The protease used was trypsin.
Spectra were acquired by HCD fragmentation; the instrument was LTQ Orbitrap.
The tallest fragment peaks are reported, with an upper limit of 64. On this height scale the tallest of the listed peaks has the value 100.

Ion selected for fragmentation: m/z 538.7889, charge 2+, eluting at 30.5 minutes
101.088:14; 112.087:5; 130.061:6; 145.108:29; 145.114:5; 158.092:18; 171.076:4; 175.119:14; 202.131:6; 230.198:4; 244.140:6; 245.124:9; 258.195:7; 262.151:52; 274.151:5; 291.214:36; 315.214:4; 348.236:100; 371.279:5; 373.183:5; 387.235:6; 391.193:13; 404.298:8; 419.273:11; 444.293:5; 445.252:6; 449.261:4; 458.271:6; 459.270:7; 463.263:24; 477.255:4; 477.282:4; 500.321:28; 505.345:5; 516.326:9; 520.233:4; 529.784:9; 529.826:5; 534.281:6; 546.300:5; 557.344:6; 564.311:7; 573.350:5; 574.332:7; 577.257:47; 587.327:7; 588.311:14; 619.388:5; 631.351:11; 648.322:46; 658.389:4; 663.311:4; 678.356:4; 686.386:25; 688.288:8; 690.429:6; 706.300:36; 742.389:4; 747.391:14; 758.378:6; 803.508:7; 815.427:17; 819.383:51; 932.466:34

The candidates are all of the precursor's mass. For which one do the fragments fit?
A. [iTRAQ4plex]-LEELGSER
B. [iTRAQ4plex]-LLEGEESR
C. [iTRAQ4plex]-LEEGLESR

Result: B, [iTRAQ4plex]-LLEGEESR.

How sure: 0.99
Peak annotations:
112.087 → imm R-NH3
145.108 → whole tag
158.092 → y1-NH3
175.119 → y1
230.198 → a1
244.140 → y2-H2O
245.124 → y2-NH3
258.195 → b1
262.151 → y2
371.279 → b2
373.183 → y3-H2O
391.193 → y3
500.321 → b3
520.233 → y4
529.784 → p-H2O^2
557.344 → b4
577.257 → y5
658.389 → a5
686.386 → b5
688.288 → y6-H2O
706.300 → y6
815.427 → b6
819.383 → y7